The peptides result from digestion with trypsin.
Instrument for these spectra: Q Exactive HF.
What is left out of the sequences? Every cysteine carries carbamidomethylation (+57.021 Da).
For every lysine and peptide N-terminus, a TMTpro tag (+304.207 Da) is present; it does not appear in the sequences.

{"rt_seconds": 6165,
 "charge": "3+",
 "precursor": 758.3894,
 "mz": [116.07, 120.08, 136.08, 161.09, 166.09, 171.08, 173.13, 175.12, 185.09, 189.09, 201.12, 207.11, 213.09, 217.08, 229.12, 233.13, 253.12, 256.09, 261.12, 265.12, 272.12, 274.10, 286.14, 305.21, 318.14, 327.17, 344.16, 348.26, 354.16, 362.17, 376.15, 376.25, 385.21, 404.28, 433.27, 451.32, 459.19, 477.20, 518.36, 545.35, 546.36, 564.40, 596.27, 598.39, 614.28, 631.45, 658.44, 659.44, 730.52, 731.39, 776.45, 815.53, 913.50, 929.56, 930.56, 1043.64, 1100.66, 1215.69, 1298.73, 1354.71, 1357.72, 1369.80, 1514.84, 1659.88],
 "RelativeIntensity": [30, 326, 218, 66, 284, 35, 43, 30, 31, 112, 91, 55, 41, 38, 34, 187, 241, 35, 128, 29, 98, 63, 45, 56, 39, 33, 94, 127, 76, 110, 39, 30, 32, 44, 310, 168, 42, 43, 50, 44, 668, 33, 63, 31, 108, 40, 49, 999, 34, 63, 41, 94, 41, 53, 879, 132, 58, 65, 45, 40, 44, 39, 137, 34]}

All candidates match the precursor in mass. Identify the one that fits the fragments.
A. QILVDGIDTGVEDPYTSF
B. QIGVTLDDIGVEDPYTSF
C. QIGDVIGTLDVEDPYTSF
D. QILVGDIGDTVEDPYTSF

D, sequence QILVGDIGDTVEDPYTSF.

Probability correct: 99%
Peak labels: 120.08 [imm. F] | 136.08 [imm. Y] | 161.09 [int. TS-CO] | 166.09 [y1+] | 171.08 [int. TS-H2O] | 173.13 [int. TV-CO] | 185.09 [int. DP-CO] | 189.09 [int. TS] | 201.12 [int. TV] | 213.09 [int. DP] | 217.08 [int. DT] | 229.12 [int. DI] | 233.13 [int. PY-CO] | 253.12 [y2+] | 256.09 [int. GDT-H2O] | 261.12 [int. PY] | 265.12 [int. YT] | 272.12 [int. VGD] | 274.10 [int. GDT] | 286.14 [int. GDI] | 305.21 [whole tag] | 344.16 [int. PYT-H2O] | 354.16 [y3+] | 362.17 [int. PYT] | 376.15 [int. DPY] | 385.21 [int. LVGD] | 433.27 [b1+] | 477.20 [int. DPYT] | 518.36 [a2+] | 546.36 [b2+] | 596.27 [y5-H2O+] | 614.28 [y5+] | 631.45 [a3+] | 659.44 [b3+] | 815.53 [b5+] | 930.56 [b6+] | 1043.64 [b7+] | 1100.66 [b8+] | 1215.69 [b9+] | 1298.73 [b10-H2O+] | 1659.88 [b13+]